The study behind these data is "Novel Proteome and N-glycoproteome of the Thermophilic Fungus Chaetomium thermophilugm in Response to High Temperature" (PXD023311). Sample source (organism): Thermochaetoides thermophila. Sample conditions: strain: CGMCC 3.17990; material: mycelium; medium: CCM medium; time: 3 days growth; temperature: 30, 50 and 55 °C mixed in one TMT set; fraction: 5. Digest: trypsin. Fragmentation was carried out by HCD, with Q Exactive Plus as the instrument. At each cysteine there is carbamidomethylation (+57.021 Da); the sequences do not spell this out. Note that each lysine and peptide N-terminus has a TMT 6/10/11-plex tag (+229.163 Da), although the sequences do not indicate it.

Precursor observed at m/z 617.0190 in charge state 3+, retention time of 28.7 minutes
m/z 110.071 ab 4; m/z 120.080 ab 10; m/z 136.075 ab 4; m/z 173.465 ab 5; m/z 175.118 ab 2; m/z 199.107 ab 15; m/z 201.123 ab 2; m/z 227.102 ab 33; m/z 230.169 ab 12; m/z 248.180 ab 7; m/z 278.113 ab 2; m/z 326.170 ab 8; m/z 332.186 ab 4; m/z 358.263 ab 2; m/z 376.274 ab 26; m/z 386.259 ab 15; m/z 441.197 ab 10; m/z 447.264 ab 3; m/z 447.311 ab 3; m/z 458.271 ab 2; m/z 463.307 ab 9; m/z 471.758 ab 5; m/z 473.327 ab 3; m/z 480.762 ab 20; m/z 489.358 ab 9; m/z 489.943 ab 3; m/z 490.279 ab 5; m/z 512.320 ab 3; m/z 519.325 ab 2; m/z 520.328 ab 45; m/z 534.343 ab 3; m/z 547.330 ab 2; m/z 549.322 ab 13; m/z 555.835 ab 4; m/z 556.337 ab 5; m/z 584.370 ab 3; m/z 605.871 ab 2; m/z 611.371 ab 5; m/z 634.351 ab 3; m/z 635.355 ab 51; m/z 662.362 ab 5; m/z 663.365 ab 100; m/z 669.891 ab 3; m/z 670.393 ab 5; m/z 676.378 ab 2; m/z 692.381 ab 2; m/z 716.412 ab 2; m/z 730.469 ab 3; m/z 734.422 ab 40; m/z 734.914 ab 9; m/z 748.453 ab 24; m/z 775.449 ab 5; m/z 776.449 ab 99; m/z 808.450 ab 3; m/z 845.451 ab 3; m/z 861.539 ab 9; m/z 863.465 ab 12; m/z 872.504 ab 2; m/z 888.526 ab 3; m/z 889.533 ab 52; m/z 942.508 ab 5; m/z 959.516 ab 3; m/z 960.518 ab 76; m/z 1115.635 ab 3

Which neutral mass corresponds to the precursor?
1848.035 Da. Working: subtract the proton mass 1.00728 from the m/z, then multiply by 3.

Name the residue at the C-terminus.
That is lysine (K).

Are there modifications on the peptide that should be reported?
No, nothing to report.

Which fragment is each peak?
136.08 -> imm Y, 199.11 -> internal-PE-CO, 227.10 -> internal-PE, 230.17 -> cleaved tag, 278.11 -> internal-YN, 326.17 -> internal-PEV, 358.26 -> a2, 376.27 -> y1, 386.26 -> b2, 441.20 -> internal-PEVD, 463.31 -> y2, 471.76 -> y7-H2O++, 480.76 -> y7++, 520.33 -> y3, 549.32 -> b3, 635.36 -> y4, 663.37 -> b4, 716.41 -> y5-H2O, 734.42 -> y5, 748.45 -> a5, 776.45 -> b5, 845.45 -> y6-H2O, 861.54 -> a6, 863.47 -> y6, 872.50 -> b6-NH3, 889.53 -> b6, 942.51 -> y7-H2O, 960.52 -> y7, 1115.64 -> b8

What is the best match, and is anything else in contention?
GVYNLLPEVDGSK
ID confidence: very strong

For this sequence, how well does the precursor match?
The mass error is -2.5 ppm, as the calculated m/z is 617.0206.

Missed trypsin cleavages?
It has none.

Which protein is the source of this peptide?
L-ornithine N(5)-monooxygenase [NAD(P)H] (CTHT_0021170, G0S8B7, Chaetomium thermophilum), residues 422 to 434.